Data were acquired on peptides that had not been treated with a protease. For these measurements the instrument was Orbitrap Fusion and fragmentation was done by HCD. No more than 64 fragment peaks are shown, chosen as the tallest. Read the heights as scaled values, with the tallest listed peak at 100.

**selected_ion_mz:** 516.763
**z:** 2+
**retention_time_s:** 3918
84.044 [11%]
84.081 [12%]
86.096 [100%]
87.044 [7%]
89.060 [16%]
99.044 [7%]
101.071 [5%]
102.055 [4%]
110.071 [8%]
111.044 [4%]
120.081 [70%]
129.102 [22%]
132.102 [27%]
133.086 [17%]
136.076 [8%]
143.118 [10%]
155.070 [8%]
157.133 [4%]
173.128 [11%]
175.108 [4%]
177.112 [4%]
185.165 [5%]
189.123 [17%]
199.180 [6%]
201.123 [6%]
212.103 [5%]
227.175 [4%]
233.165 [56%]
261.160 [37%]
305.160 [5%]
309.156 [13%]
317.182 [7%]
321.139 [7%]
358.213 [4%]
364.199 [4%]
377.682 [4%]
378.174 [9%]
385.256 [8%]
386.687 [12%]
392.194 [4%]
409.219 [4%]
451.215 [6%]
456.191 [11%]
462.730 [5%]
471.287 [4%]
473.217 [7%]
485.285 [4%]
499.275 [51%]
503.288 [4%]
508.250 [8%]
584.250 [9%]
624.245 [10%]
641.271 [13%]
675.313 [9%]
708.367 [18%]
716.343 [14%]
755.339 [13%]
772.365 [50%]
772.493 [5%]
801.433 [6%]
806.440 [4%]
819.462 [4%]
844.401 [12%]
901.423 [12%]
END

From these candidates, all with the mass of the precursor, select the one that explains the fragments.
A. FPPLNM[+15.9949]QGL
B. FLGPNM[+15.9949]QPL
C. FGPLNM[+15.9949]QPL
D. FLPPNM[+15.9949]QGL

D. Matching b and y ions: 6 for A, 4 for B, 2 for C and 10 for D.

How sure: 99%
Assigned peaks:
immonium Q-NH3: 84.044
immonium L/I: 86.096
immonium Q: 101.071
immonium F: 120.081
y1: 132.102
y2: 189.123
int PN: 212.103
a2: 233.165
b2: 261.160
int PPN: 309.156
y3: 317.182
b3: 358.213
int PPNM[+15.9949]: 456.191
precursor-NH3 2+: 508.250
int PPNM[+15.9949]Q: 584.250
int PPNM[+15.9949]QG: 641.271
y6: 675.313
y7-CH4SO: 708.367
b6: 716.343
y7-NH3: 755.339
y7: 772.365
b7: 844.401
b8: 901.423